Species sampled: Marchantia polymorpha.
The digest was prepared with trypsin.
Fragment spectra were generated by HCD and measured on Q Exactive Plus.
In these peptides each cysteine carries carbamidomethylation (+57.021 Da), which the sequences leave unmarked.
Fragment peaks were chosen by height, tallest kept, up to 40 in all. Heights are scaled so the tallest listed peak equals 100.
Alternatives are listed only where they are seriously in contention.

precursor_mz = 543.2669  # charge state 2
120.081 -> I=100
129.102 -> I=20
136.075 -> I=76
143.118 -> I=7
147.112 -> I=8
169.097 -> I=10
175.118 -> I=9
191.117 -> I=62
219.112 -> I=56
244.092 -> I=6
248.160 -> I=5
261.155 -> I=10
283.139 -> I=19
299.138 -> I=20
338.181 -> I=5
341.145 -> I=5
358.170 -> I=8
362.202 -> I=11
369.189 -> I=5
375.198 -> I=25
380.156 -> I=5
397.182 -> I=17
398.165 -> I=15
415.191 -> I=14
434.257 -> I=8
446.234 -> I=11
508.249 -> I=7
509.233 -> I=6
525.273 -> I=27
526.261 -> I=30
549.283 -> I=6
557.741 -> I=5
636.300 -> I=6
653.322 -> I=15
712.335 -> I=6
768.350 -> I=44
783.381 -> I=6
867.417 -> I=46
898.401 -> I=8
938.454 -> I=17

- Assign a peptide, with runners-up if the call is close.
  FAVDQYNTK
Confidence: secure

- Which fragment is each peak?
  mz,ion
120.081,immonium F
136.075,immonium Y
191.117,a2
219.112,b2
867.417,y7
768.350,y6
129.102,y1-H2O
938.454,y8
653.322,y5
415.191,b4-H2O
362.202,y3
147.112,y1
244.092,internal DQ
636.300,y5-NH3
248.160,y2

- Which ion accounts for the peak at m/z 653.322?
  m/z 653.322 is due to y5, that is, the last 5 residues (QYNTK), charge 1+.

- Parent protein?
  Cysteine proteinase inhibitor (AXG93_1713s1030, A0A176VSA5), residues 216 to 224; it is shared, with other genes numbering 1.

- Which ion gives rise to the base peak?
  m/z 120.081 = immonium F; the immonium ion of phenylalanine.